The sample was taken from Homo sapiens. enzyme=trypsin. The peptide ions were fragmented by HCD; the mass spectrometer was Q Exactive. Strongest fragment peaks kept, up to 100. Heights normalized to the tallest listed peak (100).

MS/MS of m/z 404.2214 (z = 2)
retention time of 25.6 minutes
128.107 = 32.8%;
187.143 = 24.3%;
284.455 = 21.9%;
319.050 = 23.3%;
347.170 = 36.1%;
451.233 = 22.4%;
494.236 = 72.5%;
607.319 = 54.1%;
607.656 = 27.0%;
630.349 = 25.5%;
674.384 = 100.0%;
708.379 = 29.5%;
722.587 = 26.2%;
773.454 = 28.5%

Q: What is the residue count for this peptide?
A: 7 residues long.

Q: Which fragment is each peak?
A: 347.17 (y3) | 494.24 (y4) | 607.32 (y5) | 708.38 (y6)

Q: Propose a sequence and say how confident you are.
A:
1. VTIFGDR - very strong

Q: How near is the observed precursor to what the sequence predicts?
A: The deviation from the calculated m/z of 404.2216 is -0.5 ppm.

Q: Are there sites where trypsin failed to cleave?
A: None were missed.

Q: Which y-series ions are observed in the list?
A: y3, y4, y5 and y6.

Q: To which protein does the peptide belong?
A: Protein argonaute-3 (AGO3, Q9H9G7), residues 76 to 82.